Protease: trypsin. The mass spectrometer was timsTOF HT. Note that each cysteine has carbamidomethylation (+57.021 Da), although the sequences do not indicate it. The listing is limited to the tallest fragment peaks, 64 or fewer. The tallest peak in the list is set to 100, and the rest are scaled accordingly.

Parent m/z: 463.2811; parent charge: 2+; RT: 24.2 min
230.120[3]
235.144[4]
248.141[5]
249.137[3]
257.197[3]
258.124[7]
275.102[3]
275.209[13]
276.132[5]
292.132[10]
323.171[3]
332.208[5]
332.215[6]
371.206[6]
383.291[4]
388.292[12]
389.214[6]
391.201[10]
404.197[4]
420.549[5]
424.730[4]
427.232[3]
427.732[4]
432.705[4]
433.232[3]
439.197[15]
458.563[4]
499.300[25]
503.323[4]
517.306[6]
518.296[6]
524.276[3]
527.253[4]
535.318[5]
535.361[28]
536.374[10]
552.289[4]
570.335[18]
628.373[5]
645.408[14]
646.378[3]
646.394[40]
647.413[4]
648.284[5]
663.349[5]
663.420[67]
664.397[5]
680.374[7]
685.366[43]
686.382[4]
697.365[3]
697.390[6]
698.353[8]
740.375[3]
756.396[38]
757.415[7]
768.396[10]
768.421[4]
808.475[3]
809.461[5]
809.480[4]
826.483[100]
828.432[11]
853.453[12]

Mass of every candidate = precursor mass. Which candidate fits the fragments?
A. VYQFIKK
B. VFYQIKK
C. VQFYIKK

Result: A, VYQFIKK. Matched b and y ion counts: 7 for A, 3 for B and 3 for C.

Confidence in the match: firm
Fragment assignments: 235.144 [a2]; 257.197 [y2-H2O]; 275.209 [y2]; 292.132 [internal-YQ]; 332.215 [y5++]; 388.292 [y3]; 391.201 [b3]; 439.197 [internal-YQF]; 535.361 [y4]; 646.394 [y5-NH3]; 663.420 [y5]; 809.461 [y6-NH3]; 826.483 [y6]